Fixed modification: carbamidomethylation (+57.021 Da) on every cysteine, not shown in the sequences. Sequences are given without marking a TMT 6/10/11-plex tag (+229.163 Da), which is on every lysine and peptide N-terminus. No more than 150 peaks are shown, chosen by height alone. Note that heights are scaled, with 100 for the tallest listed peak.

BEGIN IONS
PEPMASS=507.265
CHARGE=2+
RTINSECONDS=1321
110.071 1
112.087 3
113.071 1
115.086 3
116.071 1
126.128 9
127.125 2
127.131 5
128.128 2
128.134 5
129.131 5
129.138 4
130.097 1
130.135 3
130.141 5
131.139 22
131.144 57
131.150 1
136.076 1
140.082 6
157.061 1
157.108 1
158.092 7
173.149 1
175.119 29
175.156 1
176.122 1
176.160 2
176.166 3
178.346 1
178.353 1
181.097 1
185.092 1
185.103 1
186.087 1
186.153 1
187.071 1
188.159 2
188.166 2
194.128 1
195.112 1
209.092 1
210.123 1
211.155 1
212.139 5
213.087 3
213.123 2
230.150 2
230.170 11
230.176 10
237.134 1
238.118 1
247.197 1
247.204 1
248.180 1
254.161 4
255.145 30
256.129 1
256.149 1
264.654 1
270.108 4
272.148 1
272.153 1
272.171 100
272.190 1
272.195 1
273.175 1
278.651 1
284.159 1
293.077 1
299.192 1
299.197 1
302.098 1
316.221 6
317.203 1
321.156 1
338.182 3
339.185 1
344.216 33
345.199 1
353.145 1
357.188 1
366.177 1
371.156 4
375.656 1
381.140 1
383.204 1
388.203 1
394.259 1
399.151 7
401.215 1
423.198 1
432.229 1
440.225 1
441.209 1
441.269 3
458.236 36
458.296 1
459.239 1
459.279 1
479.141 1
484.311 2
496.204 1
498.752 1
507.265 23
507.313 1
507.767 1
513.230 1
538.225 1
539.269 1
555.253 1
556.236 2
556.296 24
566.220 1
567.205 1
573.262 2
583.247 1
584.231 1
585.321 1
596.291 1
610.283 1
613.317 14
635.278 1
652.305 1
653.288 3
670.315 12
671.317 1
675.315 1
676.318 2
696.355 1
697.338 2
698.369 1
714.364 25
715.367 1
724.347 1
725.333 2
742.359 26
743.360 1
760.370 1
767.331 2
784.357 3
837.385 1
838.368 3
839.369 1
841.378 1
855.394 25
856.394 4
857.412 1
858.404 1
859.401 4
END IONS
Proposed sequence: NPDGEPR
How sure: very high
Alternative assignments: n/a
Modifications: only the fixed ones
Elemental formula: C39[13C]4H69N12[15N]O15
Monoisotopic mass: 1012.5141 Da
Explained intensity: 80%
Precursor neutral mass: 1012.515 Da
Order not shown by the fragments: none
Annotated peaks:
y2: 272.17
reporter ion: 131.14
y4: 458.24
b1: 344.22
y2-17: 255.15
y1: 175.12
b5: 742.36
a5: 714.36
b3: 556.30
p^2: 507.27
reporter ion: 131.14
b4: 613.32
y6: 670.32
whole tag: 230.17
reporter ion: 126.13
PDGE internal: 399.15
y1-17: 158.09
a1: 316.22
reporter ion: 128.13
reporter ion: 130.14
reporter ion: 127.13
reporter ion: 129.13
reporter ion: 129.14
y2-18: 254.16
PDG internal: 270.11
reporter ion: 130.14
b2: 441.27
y6-17: 653.29
PD internal: 213.09
immonium R-17: 112.09
reporter ion: 128.13
reporter ion: 127.13
b5-17: 725.33
y5: 573.26
y5-17: 556.24
y1-18: 157.11
p-17^2: 498.75
y2 isotope: 273.18
y4 isotope: 459.24
b3-17: 539.27
y2-17 isotope: 256.15
b5-18: 724.35
p^2 isotope: 507.77
DGE internal: 302.10
PD-28 internal: 185.09
y6-18: 652.31
GE internal: 187.07
y4-18: 440.23
reporter ion: 131.15
b4-17: 596.29
a5 isotope: 715.37
a4: 585.32
y4-17: 441.21
b5 isotope: 743.36
PDGEP internal: 496.20
y3: 401.22
y1 isotope: 176.12
y6 isotope: 671.32
y3-18: 383.20
y5-18: 555.25

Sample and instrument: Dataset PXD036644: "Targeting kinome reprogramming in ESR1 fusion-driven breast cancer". Organisms in this study: Homo sapiens and Mus musculus. The proteins underwent trypsin digestion. Instrument = LTQ Orbitrap; fragmentation = HCD.